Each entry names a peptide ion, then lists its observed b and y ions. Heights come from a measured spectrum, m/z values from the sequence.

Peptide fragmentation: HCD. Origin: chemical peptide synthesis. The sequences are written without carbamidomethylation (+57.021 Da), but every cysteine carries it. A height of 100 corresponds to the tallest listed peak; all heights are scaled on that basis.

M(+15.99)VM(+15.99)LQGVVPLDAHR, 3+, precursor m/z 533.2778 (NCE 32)
m/z=175.119; rel=20; assignment=y(1)
m/z=247.111; rel=6; assignment=b(2)
m/z=354.693; rel=44; assignment=y(6)^2
m/z=383.215; rel=16; assignment=y(3)
m/z=394.146; rel=12; assignment=b(3)
m/z=498.242; rel=16; assignment=y(4)
m/z=507.231; rel=6; assignment=b(4)
m/z=611.326; rel=14; assignment=y(5)
m/z=635.289; rel=8; assignment=b(5)
m/z=692.311; rel=28; assignment=b(6)
m/z=708.379; rel=100; assignment=y(6)
m/z=791.379; rel=14; assignment=b(7)
m/z=807.447; rel=8; assignment=y(7)

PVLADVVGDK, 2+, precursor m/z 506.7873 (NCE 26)
m/z=147.113; rel=8; assignment=y(1)
m/z=197.128; rel=77; assignment=b(2)
m/z=262.140; rel=2; assignment=y(2)
m/z=310.213; rel=16; assignment=b(3)
m/z=319.161; rel=10; assignment=y(3)
m/z=381.250; rel=4; assignment=b(4)
m/z=408.727; rel=2; assignment=y(8)^2
m/z=418.230; rel=6; assignment=y(4)
m/z=458.261; rel=2; assignment=y(9)^2
m/z=496.277; rel=6; assignment=b(5)
m/z=517.298; rel=7; assignment=y(5)
m/z=595.345; rel=3; assignment=b(6)
m/z=632.325; rel=11; assignment=y(6)
m/z=703.362; rel=32; assignment=y(7)
m/z=816.446; rel=100; assignment=y(8)
m/z=866.462; rel=1; assignment=b(9)
m/z=915.515; rel=18; assignment=y(9)

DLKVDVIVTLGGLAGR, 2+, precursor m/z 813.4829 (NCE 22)
m/z=175.119; rel=9; assignment=y(1)
m/z=303.178; rel=13; assignment=y(3)
m/z=357.213; rel=13; assignment=b(3)
m/z=456.282; rel=57; assignment=b(4)
m/z=473.283; rel=14; assignment=y(5)
m/z=530.305; rel=76; assignment=y(6)
m/z=571.309; rel=41; assignment=b(5)
m/z=643.389; rel=20; assignment=y(7)
m/z=670.377; rel=48; assignment=b(6)
m/z=699.427; rel=83; assignment=y(14)^2
m/z=744.436; rel=60; assignment=y(8)
m/z=755.969; rel=100; assignment=y(15)^2
m/z=783.461; rel=43; assignment=b(7)
m/z=843.505; rel=89; assignment=y(9)
m/z=882.529; rel=67; assignment=b(8)
m/z=956.589; rel=87; assignment=y(10)
m/z=1096.661; rel=20; assignment=b(10)
m/z=1153.683; rel=13; assignment=b(11)
m/z=1170.684; rel=73; assignment=y(12)
m/z=1269.753; rel=50; assignment=y(13)

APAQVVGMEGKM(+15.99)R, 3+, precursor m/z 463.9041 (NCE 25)
m/z=169.097; rel=35; assignment=b(2)
m/z=175.119; rel=8; assignment=y(1)
m/z=240.134; rel=11; assignment=b(3)
m/z=368.193; rel=11; assignment=b(4)
m/z=412.691; rel=24; assignment=y(7)^2
m/z=462.225; rel=45; assignment=y(8)^2
m/z=467.261; rel=7; assignment=b(5)
m/z=511.760; rel=64; assignment=y(9)^2
m/z=566.330; rel=2; assignment=b(6)
m/z=575.789; rel=43; assignment=y(10)^2
m/z=608.297; rel=3; assignment=b(12)^2
m/z=611.308; rel=100; assignment=y(11)^2
m/z=659.834; rel=33; assignment=y(12)^2
m/z=824.375; rel=18; assignment=y(7)
m/z=923.444; rel=14; assignment=y(8)
m/z=1022.512; rel=5; assignment=y(9)

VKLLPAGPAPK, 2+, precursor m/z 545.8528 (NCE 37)
m/z=147.113; rel=4; assignment=y(1)
m/z=228.171; rel=18; assignment=b(2)
m/z=244.166; rel=19; assignment=y(2)
m/z=319.187; rel=1; assignment=y(7)^2
m/z=341.255; rel=14; assignment=b(3)
m/z=412.255; rel=9; assignment=y(4)
m/z=454.339; rel=4; assignment=b(4)
m/z=469.277; rel=18; assignment=y(5)
m/z=496.319; rel=3; assignment=y(10)^2
m/z=540.314; rel=5; assignment=y(6)
m/z=637.367; rel=100; assignment=y(7)
m/z=750.451; rel=25; assignment=y(8)
m/z=863.535; rel=34; assignment=y(9)
m/z=991.630; rel=1; assignment=y(10)

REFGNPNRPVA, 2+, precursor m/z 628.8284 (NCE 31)
m/z=286.176; rel=25; assignment=y(3)
m/z=351.172; rel=9; assignment=b(6)^2
m/z=486.244; rel=100; assignment=b(8)^2
m/z=584.305; rel=26; assignment=b(10)^2
m/z=604.284; rel=55; assignment=b(5)
m/z=653.373; rel=19; assignment=y(6)
m/z=815.379; rel=14; assignment=b(7)
m/z=824.437; rel=10; assignment=y(8)
m/z=971.481; rel=30; assignment=b(8)
m/z=971.506; rel=30; assignment=y(9)
m/z=1100.548; rel=23; assignment=y(10)